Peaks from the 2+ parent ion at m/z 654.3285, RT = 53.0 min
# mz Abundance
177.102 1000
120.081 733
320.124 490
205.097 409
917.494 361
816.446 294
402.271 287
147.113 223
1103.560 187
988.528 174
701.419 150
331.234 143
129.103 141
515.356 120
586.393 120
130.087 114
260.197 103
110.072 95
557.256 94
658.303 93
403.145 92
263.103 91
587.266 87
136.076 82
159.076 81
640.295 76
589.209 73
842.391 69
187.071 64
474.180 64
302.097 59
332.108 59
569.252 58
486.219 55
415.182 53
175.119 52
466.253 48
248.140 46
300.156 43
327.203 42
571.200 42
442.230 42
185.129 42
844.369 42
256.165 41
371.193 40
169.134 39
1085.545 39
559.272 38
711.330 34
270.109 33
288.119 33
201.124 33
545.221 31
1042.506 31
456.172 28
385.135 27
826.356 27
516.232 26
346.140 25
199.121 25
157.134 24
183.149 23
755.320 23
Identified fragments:
immonium F	120.081
y1-H2O	129.103
y1-NH3	130.087
y1	147.113
AI-CO internal	157.134
DA-CO internal	159.076
a2	177.102
AI internal	185.129
DA internal	187.071
b2	205.097
AIA internal	256.165
y2	260.197
FD internal	263.103
DAT-H2O internal	270.109
DAT internal	288.119
DAI internal	300.156
DDA internal	302.097
b3	320.124
AIAA internal	327.203
y3	331.234
TDD internal	332.108
DAIA internal	371.193
y4	402.271
DATD internal	403.145
DDAI internal	415.182
y5	515.356
y6	586.393
y7	701.419
y8	816.446
y9	917.494
y10	988.528
y11-H2O	1085.545
y11	1103.560
Candidates, best first:
- GFDATDDAIAAIK - 0.99
Modified residues: none
Elemental formula: C57H90N14O21
Intensity explained: 79%
Bonds covered: 11 of 12
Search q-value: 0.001
Precursor neutral mass: 1306.642 Da
Cleavage: one end was not made by the enzyme

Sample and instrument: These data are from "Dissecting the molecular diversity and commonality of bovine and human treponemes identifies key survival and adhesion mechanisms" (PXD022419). Comparative genomics of bovine digital dermatitis treponemes, human treponemes and a bovine gastrointestinal treponeme, supported by shotgun proteomics of the sequenced strains grown in routine culture. Proteomes were used to confirm expression of genes unique to bovine strains, such as the phosphate utilisation cluster and the mannuronic acid sugar pathway. Recorded for this sample: organism: Treponema phagedenis; material: cell pellet. The peptides come from proteins digested with trypsin. Source instrument: Q Exactive.